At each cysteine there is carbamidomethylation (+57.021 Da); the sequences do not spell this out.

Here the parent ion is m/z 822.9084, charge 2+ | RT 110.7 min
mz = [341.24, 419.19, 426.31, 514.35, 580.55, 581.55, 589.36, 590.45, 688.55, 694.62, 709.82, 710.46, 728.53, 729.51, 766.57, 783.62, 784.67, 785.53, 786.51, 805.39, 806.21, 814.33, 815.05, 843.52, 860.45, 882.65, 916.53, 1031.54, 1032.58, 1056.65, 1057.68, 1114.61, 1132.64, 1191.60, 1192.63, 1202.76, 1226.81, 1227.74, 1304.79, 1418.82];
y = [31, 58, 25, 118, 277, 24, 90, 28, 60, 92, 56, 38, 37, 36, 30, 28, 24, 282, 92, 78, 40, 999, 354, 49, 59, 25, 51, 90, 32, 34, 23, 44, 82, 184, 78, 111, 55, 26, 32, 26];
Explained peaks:
m/z 419.19: y3
m/z 589.36: y5
m/z 688.55: y6
m/z 785.53: y7
m/z 916.53: y8
m/z 1031.54: y9
m/z 1191.60: y10
m/z 1304.79: y11
m/z 1418.82: y12
m/z 709.82: y12(2+)
m/z 766.57: y13(2+)
m/z 341.24: b3
m/z 860.45: b7
m/z 1056.65: b9
m/z 1226.81: b11
m/z 514.35: y4-18
m/z 843.52: b7-17
m/z 426.31: a4
m/z 814.33: prec-18(2+)
m/z 590.45: y5+i
m/z 786.51: y7+i
m/z 1032.58: y9+i
m/z 1057.68: b9+i
m/z 1192.63: y10+i
m/z 1227.74: b11+i
Candidate sequences:
1. ILNICDMPVGIEDR, probability 99%
Molecular formula: C69H117N19O23S2
Theoretical neutral mass: 1643.8011 Da
Backbone bonds with an ion: 10 of 13
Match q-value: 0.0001
Protein match: Maltose-6'-phosphate glucosidase (glvA, P54716)
Protein positions: 167-180

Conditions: Sample from Bacillus subtilis subsp. subtilis str. 168. Sample details: strain: 168 trp+; material: cells; extract: trypsin digest; method: LTQ Orbitrap Elite, CID. The proteins had been digested by trypsin. Peptides were fragmented with CID. Fragments were measured at unit resolution, so match them within 0.5 m/z.